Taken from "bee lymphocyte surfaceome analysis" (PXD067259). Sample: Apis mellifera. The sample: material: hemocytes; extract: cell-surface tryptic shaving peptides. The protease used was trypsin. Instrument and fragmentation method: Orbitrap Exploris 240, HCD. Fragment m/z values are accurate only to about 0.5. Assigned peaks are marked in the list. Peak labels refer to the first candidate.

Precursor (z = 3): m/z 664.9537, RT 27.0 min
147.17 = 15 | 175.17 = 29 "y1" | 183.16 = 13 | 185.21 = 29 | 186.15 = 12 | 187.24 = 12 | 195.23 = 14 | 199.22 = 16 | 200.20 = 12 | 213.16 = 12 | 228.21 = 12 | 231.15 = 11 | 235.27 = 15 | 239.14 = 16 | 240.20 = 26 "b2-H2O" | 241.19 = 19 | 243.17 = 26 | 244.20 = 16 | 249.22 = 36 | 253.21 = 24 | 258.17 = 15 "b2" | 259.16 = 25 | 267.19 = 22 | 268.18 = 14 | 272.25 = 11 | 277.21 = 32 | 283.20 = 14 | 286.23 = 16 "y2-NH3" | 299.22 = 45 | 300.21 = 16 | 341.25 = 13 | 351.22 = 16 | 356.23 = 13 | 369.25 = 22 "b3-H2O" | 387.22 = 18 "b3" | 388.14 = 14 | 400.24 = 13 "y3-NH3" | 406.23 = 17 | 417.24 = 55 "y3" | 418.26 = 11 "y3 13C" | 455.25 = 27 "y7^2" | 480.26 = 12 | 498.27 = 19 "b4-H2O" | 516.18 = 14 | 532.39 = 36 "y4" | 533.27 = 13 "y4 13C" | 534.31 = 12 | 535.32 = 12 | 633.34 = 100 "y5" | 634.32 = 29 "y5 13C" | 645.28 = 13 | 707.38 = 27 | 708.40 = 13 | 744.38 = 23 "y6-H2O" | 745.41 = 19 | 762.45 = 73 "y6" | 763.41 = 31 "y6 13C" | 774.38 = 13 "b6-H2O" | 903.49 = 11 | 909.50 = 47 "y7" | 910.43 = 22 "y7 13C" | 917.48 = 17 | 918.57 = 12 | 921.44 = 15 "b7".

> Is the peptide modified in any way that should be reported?
None.

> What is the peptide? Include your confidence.
EKEEFEEYFETDNQR
Posterior probability: 99%
Could also be: n/a